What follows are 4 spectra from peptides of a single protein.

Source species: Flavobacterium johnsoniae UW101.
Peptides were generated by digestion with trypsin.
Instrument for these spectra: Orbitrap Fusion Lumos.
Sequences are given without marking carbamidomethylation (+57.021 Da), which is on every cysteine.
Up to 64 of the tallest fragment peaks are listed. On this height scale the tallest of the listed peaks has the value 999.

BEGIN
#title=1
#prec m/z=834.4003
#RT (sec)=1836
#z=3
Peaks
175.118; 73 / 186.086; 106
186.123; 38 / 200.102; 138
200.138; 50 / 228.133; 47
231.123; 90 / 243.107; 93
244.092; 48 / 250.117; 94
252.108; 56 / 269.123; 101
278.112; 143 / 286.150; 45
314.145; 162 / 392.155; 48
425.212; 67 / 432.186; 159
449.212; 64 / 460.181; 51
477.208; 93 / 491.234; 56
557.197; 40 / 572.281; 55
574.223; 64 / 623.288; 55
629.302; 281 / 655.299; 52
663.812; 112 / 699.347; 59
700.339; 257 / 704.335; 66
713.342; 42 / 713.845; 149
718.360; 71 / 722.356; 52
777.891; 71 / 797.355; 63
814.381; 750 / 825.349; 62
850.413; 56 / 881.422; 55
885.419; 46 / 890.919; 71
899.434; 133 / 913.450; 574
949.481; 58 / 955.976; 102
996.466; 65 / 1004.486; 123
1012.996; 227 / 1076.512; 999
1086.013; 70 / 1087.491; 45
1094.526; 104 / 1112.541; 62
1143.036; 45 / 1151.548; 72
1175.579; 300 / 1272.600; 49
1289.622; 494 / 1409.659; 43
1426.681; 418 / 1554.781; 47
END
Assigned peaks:
* 175.118 = y1 +R
* 425.212 = y3 +YS
* 572.281 = y4 +F
* 629.302 = y5 +G
* 700.339 = y6 +A
* 814.381 = y7 +N
* 913.450 = y8 +V
* 1076.512 = y9 +Y
* 1175.579 = y10 +V
* 1289.622 = y11 +N
* 1426.681 = y12 +H
* 713.845 = y12^2+
* 1554.781 = y13 +K
* 777.891 = y13^2+
* 899.434 = y15^2+ +NE
* 955.976 = y16^2+ +I
* 1012.996 = y17^2+ +N
* 1094.526 = y18^2+ +Y
* 1151.548 = y19^2+ +N
* 200.102 = b3 +AGA
* 314.145 = b4 +N
* 477.208 = b5 +Y
* 704.335 = b7 +NI
* 663.812 = b12^2+
* 713.342 = b13^2+ +V
* 797.355 = y7-NH3
* 1272.600 = y11-NH3
* 1409.659 = y12-NH3
* 890.919 = y15-NH3^2+
* 1004.486 = y17-NH3^2+
* 1086.013 = y18-NH3^2+
* 1143.036 = y19-NH3^2+
* 460.181 = b5-NH3
* 574.223 = b6-NH3
* 655.299 = b12-NH3^2+
* 286.150 = a4
* 449.212 = a5
* 186.086 = AN internal
* 200.138 = NI-CO internal
* 228.133 = NI internal
* 243.107 = GAN internal
* 244.092 = NE internal
* 250.117 = NY-CO internal
* 252.108 = HN internal
* 278.112 = NY internal
* 392.155 = NYN internal
ID: AGANYNINEKHNVYVNAGFYSR (very high)

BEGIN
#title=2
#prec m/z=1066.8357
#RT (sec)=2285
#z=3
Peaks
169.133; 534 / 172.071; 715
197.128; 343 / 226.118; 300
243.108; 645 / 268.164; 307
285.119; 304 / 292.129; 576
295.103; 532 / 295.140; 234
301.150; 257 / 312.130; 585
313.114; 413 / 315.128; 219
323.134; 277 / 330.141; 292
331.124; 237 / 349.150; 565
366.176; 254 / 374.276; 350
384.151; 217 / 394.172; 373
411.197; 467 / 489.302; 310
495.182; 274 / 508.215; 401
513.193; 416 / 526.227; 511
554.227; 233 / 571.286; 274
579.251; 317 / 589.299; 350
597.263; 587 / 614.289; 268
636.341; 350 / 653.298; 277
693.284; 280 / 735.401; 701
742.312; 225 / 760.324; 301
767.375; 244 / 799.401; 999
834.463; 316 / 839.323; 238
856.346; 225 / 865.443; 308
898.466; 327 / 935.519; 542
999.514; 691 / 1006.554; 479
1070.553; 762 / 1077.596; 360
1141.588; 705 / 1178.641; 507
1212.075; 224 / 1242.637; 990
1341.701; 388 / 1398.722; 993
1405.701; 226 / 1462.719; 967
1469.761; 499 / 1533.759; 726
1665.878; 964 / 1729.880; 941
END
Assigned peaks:
* 374.276 = y3 +KVK
* 489.302 = y4 +D
* 636.341 = y5 +M(+15.99)
* 799.401 = y6 +Y
* 898.466 = y7 +V
* 999.514 = y8 +T
* 1070.553 = y9 +A
* 1141.588 = y10 +A
* 1242.637 = y11 +T
* 1405.701 = y12 +Y
* 1462.719 = y13 +G
* 1533.759 = y14 +A
* 1729.880 = y16 +PV
* 865.443 = y16^2+
* 172.071 = b2 +GN
* 243.108 = b3 +A
* 330.141 = b4 +S
* 614.289 = b7 +VNA
* 735.401 = y6-CH4SO
* 935.519 = y8-CH4SO
* 1006.554 = y9-CH4SO
* 1077.596 = y10-CH4SO
* 1178.641 = y11-CH4SO
* 1341.701 = y12-CH4SO
* 1398.722 = y13-CH4SO
* 1469.761 = y14-CH4SO
* 1665.878 = y16-CH4SO
* 312.130 = b4-H2O
* 313.114 = b4-NH3
* 411.197 = b5-H2O
* 526.227 = b6-NH3
* 597.263 = b7-NH3
* 760.324 = b8-NH3
* 169.133 = PV-CO internal
* 197.128 = PV internal
* 268.164 = PVA internal
* 292.129 = YQ internal
* 301.150 = SVN internal
* 315.128 = QAD internal
* 331.124 = DNT internal
* 349.150 = NAY internal
* 554.227 = YM(+15.99)DK internal
* 589.299 = PVAGYT internal
ID: GNASVNAYYQADNTPVAGYTAATVYM(+15.99)DKVK (very high)

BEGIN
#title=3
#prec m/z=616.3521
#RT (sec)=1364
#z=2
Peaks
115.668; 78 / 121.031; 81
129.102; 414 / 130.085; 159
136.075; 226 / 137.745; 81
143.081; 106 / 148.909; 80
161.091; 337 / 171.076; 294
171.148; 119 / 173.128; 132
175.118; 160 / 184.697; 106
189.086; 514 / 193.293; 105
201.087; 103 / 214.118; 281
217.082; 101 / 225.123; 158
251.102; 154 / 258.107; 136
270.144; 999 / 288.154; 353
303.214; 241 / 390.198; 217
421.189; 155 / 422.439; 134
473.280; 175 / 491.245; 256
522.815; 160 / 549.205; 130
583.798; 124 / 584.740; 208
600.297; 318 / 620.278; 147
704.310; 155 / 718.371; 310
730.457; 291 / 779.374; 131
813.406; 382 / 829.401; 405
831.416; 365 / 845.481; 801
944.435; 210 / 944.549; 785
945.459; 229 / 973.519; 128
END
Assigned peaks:
* 303.214 = y2 +RK
* 730.457 = y6
* 845.481 = y7 +D
* 944.549 = y8 +V
* 189.086 = b2 +ST
* 288.154 = b3 +V
* 129.102 = y1-H2O
* 130.085 = y1-NH3
* 171.076 = b2-H2O
* 270.144 = b3-H2O
* 161.091 = a2
ID: STVVDIAKDRK (very high)

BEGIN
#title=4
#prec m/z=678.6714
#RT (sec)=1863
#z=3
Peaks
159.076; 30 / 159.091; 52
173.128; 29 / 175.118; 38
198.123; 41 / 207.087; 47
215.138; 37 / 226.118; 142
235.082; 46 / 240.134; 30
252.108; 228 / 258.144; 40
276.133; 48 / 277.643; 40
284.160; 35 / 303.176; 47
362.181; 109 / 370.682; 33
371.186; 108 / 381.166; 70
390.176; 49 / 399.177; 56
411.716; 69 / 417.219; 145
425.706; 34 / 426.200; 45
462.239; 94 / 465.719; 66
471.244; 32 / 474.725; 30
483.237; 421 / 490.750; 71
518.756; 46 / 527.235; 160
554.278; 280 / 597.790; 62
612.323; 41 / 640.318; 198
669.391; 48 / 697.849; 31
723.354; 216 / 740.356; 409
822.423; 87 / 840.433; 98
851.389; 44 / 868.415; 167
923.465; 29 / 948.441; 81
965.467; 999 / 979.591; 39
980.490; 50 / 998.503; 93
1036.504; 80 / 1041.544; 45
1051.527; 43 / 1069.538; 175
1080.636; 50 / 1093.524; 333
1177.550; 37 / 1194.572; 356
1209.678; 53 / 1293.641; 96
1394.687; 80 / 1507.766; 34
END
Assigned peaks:
* 175.118 = y1 +R
* 303.176 = y2 +Q
* 417.219 = y3 +N
* 554.278 = y4 +H
* 277.643 = y4^2+
* 740.356 = y5 +W
* 370.682 = y5^2+
* 868.415 = y6 +Q
* 965.467 = y7 +P
* 483.237 = y7^2+
* 1036.504 = y8 +A
* 518.756 = y8^2+
* 1093.524 = y9 +G
* 1194.572 = y10 +T
* 597.790 = y10^2+
* 1293.641 = y11 +V
* 1394.687 = y12 +T
* 697.849 = y12^2+
* 1507.766 = y13 +L
* 252.108 = b2 +HN
* 399.177 = b3 +F
* 527.235 = b4 +Q
* 640.318 = b5 +L
* 371.186 = b6^2+ +T
* 840.433 = b7 +V
* 471.244 = b8^2+ +T
* 998.503 = b9 +G
* 1069.538 = b10 +A
* 851.389 = y6-NH3
* 426.200 = y6-NH3^2+
* 948.441 = y7-NH3
* 474.725 = y7-NH3^2+
* 1177.550 = y10-NH3
* 235.082 = b2-NH3
* 381.166 = b3-H2O
* 723.354 = b6-H2O
* 362.181 = b6-H2O^2+
* 822.423 = b7-H2O
* 411.716 = b7-H2O^2+
* 923.465 = b8-H2O
* 462.239 = b8-H2O^2+
* 980.490 = b9-H2O
* 490.750 = b9-H2O^2+
* 1051.527 = b10-H2O
* 612.323 = a5
* 1041.544 = a10
* 159.076 = TG internal
* 198.123 = PQ-CO internal
* 215.138 = LT internal
* 226.118 = PQ internal
* 240.134 = VTG-H2O internal
* 258.144 = VTG internal
* 276.133 = FQ internal
* 390.176 = NFQ internal
* 159.091 = immonium W
ID: HNFQLTVTGAPQWHNQR (very high)

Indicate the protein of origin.
SusC-like TonB-dependent receptor (Fjoh_0736, A5FLZ8).

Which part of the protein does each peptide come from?
STVVDIAKDRK (112-122), HNFQLTVTGAPQWHNQR (308-324), AGANYNINEKHNVYVNAGFYSR (634-655), GNASVNAYYQADNTPVAGYTAATVYMDKVK (766-795).

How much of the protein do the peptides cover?
The coverage comes to 80 of 942 residues, or 8%.